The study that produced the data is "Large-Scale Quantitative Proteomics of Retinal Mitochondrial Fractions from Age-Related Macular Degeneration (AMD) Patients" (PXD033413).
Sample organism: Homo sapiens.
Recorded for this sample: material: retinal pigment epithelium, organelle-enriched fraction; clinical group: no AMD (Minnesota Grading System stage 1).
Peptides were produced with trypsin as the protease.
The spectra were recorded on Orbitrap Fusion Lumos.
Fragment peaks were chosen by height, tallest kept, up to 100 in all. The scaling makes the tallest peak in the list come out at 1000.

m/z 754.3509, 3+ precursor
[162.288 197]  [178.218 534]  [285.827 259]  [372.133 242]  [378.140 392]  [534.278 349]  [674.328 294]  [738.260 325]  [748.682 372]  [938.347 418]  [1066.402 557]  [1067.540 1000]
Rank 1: (-17.03)-QEHSGSEEAQKPNLEGSVSHK
Match probability: 90%
Next best: none
Modifications: cyclisation to pyroglutamate on the N-terminus | Theoretical neutral mass: 2260.0356 Da | Species: Homo sapiens | Precursor neutral mass: 2260.031 Da | Residues whose order the peaks leave open: Q1-E2, S4-E7, E8-A9, P12-K21
Fragment annotation:
| m/z | ion |
|---|---|
| 378.140 | b3 |
| 534.278 | y10++ |
| 674.328 | y19+++ |
| 738.260 | b7 |
| 748.682 | prec-NH3+++ |
| 938.347 | b9 |
| 1066.402 | b10 |
| 1067.540 | y10 |